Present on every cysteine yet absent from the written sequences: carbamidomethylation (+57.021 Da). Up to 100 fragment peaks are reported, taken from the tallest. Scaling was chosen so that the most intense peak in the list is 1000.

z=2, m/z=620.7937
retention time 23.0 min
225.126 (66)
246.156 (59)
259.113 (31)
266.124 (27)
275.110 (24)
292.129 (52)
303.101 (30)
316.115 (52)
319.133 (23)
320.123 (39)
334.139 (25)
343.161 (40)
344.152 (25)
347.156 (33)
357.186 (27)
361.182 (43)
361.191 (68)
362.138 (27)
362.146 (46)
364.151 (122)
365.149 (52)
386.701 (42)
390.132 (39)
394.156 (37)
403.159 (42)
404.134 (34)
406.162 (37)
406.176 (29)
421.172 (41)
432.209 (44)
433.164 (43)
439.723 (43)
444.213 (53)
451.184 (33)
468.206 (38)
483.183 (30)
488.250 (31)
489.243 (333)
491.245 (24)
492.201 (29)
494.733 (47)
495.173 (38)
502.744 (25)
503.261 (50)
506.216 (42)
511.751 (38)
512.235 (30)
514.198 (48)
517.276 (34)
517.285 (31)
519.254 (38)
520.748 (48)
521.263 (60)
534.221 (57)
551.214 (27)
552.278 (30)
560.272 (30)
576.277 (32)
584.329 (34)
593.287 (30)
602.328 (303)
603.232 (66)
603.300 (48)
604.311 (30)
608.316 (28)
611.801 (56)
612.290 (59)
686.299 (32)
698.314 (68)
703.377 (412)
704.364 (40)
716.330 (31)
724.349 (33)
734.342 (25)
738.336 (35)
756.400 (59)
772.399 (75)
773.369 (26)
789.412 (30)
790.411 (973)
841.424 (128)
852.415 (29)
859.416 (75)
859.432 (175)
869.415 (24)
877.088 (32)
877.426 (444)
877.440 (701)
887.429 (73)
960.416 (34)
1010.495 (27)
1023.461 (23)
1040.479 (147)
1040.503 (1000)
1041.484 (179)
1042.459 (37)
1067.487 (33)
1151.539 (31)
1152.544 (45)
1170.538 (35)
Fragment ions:
y7: 790.411
y8: 877.440
b3: 364.151
b4: 451.184
b6: 716.330
b7: 773.369
y7-H2O: 772.399
y7-H2O++: 386.701
y8-H2O: 859.432
b4-H2O: 433.164
b6-H2O: 698.314
p-H2O++: 611.801
p-NH3++: 612.290
Plausible peptides:
#1 SEFSHKGTYGK, uncertain
Measured neutral mass: 1239.573 Da

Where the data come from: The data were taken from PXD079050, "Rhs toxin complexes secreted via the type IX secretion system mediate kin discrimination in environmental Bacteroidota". Biological source: Chryseobacterium nematophagum. Conditions of this sample: material: culture supernatant (secreted proteins); genotype: wild type; time: overnight culture; extract: TCA precipitation. The protease used was trypsin. Measurements were performed with timsTOF HT as the instrument.